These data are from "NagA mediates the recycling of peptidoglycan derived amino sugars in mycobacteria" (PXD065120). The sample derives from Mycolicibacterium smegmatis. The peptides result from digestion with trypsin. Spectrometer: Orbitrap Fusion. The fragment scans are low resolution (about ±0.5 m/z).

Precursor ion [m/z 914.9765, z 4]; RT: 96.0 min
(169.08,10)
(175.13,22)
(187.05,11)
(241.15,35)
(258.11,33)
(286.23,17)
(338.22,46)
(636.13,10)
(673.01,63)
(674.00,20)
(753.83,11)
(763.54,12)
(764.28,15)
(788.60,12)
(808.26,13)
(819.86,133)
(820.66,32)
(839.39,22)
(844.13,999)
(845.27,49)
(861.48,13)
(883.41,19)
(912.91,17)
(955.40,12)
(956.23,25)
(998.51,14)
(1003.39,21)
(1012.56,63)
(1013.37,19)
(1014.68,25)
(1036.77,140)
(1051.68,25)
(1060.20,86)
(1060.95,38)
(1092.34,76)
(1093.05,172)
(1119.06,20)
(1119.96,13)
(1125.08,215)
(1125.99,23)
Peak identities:
175.13  y1
258.11  a2
338.22  y2
673.01  y12++
1051.68  y19++
1060.20  y29+++
1093.05  b20++
1125.08  y31+++
Sequence: WVPPAGGEESLYLRPFVIATEPGLGVRPSNEYR
Assignment confidence: good
Mass error: -0.5 ppm
Cleavages seen: 7 of 32
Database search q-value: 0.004
Protein match: Branched-chain-amino-acid aminotransferase (ilvE, A0R066)
Position in protein: 133-165
Organism: Mycolicibacterium smegmatis